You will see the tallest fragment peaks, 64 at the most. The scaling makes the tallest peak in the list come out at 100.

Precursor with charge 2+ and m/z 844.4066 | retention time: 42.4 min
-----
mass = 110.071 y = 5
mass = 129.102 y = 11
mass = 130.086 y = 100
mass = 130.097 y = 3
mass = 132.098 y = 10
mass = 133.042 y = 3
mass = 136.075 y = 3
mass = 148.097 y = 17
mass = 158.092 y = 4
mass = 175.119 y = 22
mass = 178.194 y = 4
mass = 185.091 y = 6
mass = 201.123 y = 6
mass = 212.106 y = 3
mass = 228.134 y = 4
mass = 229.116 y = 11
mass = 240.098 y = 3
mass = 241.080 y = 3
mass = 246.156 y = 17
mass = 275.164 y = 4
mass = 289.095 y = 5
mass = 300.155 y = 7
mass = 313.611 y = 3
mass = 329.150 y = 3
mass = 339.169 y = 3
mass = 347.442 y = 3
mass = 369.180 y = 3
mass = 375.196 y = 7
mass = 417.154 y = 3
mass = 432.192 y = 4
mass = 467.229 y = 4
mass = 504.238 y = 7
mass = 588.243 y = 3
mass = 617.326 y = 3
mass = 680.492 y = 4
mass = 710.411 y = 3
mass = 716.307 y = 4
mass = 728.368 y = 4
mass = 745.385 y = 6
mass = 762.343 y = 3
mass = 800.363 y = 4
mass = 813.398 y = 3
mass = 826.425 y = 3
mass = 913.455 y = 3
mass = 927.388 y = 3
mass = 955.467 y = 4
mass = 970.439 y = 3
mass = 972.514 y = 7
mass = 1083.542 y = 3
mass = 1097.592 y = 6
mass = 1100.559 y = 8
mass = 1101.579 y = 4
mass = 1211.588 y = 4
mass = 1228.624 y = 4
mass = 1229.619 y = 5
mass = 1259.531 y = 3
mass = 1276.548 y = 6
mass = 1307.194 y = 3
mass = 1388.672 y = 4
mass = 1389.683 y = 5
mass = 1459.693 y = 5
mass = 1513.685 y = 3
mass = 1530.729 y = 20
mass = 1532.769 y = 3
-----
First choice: [Dimethyl]-EAAC[Carbamidomethyl]QQQVQIEEAR
Confidence in the match: high
Mods: dimethylation on the N-terminus and carbamidomethylation on C4; Explained intensity: 66%; Bond coverage: 12 of 13; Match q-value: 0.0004; Protein's organism: Mus musculus; Neutral mass: 1686.799 Da
Fragment matches: 130.086 = a1, 133.042 = imm(C(cam)), 158.092 = y1-NH3, 175.119 = y1, 201.123 = a2, 228.134 = int. QV, 229.116 = b2, 246.156 = y2, 289.095 = int. C[Carbamidomethyl]Q, 300.155 = b3, 375.196 = y3, 417.154 = int. C[Carbamidomethyl]QQ, 504.238 = y4, 588.243 = b5, 617.326 = y5, 716.307 = b6, 728.368 = y6-NH3, 745.385 = y6, 955.467 = y8-NH3, 972.514 = y8, 1083.542 = y9-NH3, 1100.559 = y9, 1211.588 = y10-NH3, 1228.624 = y10, 1229.619 = y10+i, 1388.672 = y11, 1389.683 = y11+i, 1459.693 = y12, 1513.685 = b13, 1530.729 = y13

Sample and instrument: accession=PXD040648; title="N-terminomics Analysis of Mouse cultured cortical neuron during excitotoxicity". Species of origin: Mus musculus. RIPA lysates, acetone precipitation, reduction/alkylation, light/heavy formaldehyde dimethylation, 1:1 mixing, trypsin digestion, polyglycerol-aldehyde negative selection of N-terminal peptides (TAILS), SDB-RPS desalting, fractionation, LC-MS/MS on LTQ-Orbitrap. Sample details: strain: C57BL/6; material: primary cortical neurons (embryonic, 7 days in vitro); medium: neurobasal medium with B27; extract: N-terminal peptide enrichment (TAILS); fraction: fraction 1. Proteins were subjected to digestion with trypsin. MS instrument: LTQ Orbitrap | fragmentation: HCD.